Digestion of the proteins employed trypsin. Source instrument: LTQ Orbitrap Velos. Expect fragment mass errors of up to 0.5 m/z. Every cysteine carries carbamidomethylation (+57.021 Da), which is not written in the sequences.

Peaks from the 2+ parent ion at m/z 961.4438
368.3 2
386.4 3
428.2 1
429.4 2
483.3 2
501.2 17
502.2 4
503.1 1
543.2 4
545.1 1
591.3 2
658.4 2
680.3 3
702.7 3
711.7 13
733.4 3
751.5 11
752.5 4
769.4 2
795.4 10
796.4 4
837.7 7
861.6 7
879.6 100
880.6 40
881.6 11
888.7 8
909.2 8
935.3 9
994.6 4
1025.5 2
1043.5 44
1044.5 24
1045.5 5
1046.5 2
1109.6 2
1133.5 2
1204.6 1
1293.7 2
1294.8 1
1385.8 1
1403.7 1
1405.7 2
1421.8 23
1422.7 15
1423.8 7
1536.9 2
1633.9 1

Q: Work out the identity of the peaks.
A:
879.6	y8
994.6	y9 +D
1421.8	y13
711.7	y13^2
1536.9	y14 +D
837.7	y15^2 +H
386.4	b3 +TFH
501.2	b4 +D
1043.5	b9
888.7	b16^2
861.6	y8-18
702.7	y13-18^2
368.3	b3-18
483.3	b4-18
795.4	b7-18
1025.5	b9-18
502.2	b4 iso1
880.6	y8 iso1
1044.5	b9 iso1
1422.7	y13 iso1

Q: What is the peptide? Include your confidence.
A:
1. TFHDPSQDDPREAHAAK (very strong)